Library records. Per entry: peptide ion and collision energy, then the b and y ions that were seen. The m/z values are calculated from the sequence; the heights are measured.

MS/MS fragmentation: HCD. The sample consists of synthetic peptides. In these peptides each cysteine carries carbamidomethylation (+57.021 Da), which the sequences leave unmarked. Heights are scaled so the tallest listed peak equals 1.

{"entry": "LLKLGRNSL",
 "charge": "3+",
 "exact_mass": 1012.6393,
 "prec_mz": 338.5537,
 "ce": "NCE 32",
 "mass": [132.102,355.270,394.243,450.785,489.278,546.299,659.383,787.478],
 "height": [0.050,0.030,0.110,0.010,0.010,0.530,1.000,0.120],
 "assignment": ["y1","b3","y7^2","y8^2","y4","y5","y6","y7"]}

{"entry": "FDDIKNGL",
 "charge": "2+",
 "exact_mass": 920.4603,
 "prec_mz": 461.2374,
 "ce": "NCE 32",
 "mass": [132.102,189.123,263.103,303.166,378.130,431.261,491.214,544.345,619.309,659.372,733.352,774.399],
 "height": [1.000,0.080,0.470,0.120,0.410,0.910,0.030,0.380,0.050,0.500,0.020,0.460],
 "assignment": ["y1","y2","b2","y3","b3","y4","b4","y5","b5","y6","b6","y7"]}

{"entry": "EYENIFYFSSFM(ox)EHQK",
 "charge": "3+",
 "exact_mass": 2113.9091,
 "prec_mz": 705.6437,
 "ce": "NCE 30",
 "mass": [147.113,275.171,293.113,412.230,418.192,422.156,461.708,505.224,536.199,541.273,578.758,649.283,660.290,688.308,733.824,790.366,835.377,847.388,911.909,922.409,1009.441,1156.509,1319.573,1466.641],
 "height": [0.206,0.165,0.227,0.309,0.041,0.041,0.103,0.227,0.052,0.175,0.536,0.052,0.454,0.206,0.680,0.093,0.299,0.041,0.041,0.443,1.000,0.784,0.330,0.144],
 "assignment": ["y1","y2","b2","y3","y6^2","b3","y7^2","y8^2","b4","y4","y9^2","b5","y10^2","y5","y11^2","y12^2","y6","y13^2","y14^2","y7","y8","y9","y10","y11"]}

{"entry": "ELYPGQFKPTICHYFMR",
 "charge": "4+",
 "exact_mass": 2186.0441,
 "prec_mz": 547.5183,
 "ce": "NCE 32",
 "mass": [175.119,243.134,306.159,377.179,408.860,453.228,457.194,513.736,543.267,562.274,564.260,578.948,594.625,612.786,616.291,648.980,676.834,750.368,753.350,814.397,842.908,891.434,913.381,1026.465,1029.508,1224.565],
 "height": [0.180,0.080,0.020,0.050,0.030,0.100,0.060,0.020,0.030,0.220,0.030,0.060,1.000,0.350,0.180,0.130,0.090,0.090,0.110,0.020,0.160,0.030,0.090,0.020,0.020,0.110],
 "assignment": ["y1","b2","y2","y5^2","y9^3","y3","y6^2","y7^2","y12^3","y13^3","y8^2","b14^3","y14^3","y9^2","y4","y15^3","y10^2","y11^2","y5","y12^2","y13^2","y14^2","y6","y7","y16^2","y9"]}

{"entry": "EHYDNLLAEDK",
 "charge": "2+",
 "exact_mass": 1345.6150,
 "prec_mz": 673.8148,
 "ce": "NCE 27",
 "mass": [147.113,262.140,267.109,391.182,430.172,462.219,545.199,575.304,609.293,659.242,688.388,772.326,802.430,885.410,917.457,956.447,1080.521,1085.490,1200.517],
 "height": [0.130,0.350,0.680,0.090,0.170,0.340,0.030,0.140,0.390,0.030,0.030,0.110,0.160,0.150,0.410,0.070,1.000,0.080,0.080],
 "assignment": ["y1","y2","b2","y3","b3","y4","b4","y5","y10^2","b5","y6","b6","y7","b7","y8","b8","y9","b9","b10"]}

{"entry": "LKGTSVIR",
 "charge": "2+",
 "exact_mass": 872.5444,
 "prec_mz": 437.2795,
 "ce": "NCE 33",
 "mass": [175.119,242.186,288.203,380.737,387.271,474.303,575.351,632.373,760.468],
 "height": [0.140,0.040,0.020,0.180,0.010,0.040,0.070,1.000,0.080],
 "assignment": ["y1","b2","y2","y7^2","y3","y4","y5","y6","y7"]}

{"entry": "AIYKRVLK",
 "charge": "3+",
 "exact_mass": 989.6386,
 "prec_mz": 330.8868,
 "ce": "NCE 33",
 "mass": [147.113,185.128,258.187,260.197,322.234,359.265,366.232,403.766,460.308,515.366,643.461,806.525],
 "height": [0.810,0.110,0.020,0.130,0.160,0.070,0.010,0.740,0.080,0.990,1.000,0.480],
 "assignment": ["y1","b2","y4^2","y2","y5^2","y3","b6^2","y6^2","y7^2","y4","y5","y6"]}

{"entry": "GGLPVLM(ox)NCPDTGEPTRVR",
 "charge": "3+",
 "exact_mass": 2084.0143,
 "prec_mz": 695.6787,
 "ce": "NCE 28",
 "mass": [175.119,228.134,314.698,325.187,424.255,458.254,537.340,564.294,644.309,701.331,774.848,831.390,880.925,915.501,929.451],
 "height": [0.026,0.105,0.053,0.053,0.053,0.237,0.026,0.105,0.079,0.237,0.369,0.605,0.211,0.053,1.000],
 "assignment": ["y1","b3","y5^2","b4","b5","y8^2","b6","y10^2","y11^2","y12^2","y13^2","y14^2","y15^2","y8","y16^2"]}

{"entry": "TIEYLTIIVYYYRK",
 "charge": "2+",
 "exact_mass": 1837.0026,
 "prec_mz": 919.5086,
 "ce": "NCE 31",
 "mass": [147.113,215.139,303.214,344.182,466.277,507.245,620.329,629.341,721.377,747.921,792.404,812.443,834.461,891.472,1004.556,1117.641,1218.688,1331.772,1494.836,1623.878],
 "height": [0.020,0.540,0.050,0.560,0.080,0.350,0.100,0.130,0.080,0.080,0.430,0.140,0.050,0.550,0.980,0.460,1.000,0.420,0.300,0.270],
 "assignment": ["y1","b2","y2","b3","y3","b4","b5","y4","b6","y11^2","y5","y12^2","b7","y6","y7","y8","y9","y10","y11","y12"]}

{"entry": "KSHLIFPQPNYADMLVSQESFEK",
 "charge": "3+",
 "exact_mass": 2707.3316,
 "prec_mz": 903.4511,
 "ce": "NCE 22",
 "mass": [579.361,663.354,698.872,726.430,756.386,821.906,854.389,878.448,927.982,951.541,953.457,971.498,991.962,1065.496,1312.609,1383.646],
 "height": [0.167,0.333,0.333,0.333,0.167,0.500,0.833,1.000,0.833,0.333,0.667,0.167,0.333,0.333,0.167,0.167],
 "assignment": ["b5","b11^2","b12^2","b6","b13^2","b14^2","y7","b15^2","b16^2","b8","y8","b17^2","y17^2","y18^2","y11","y12"]}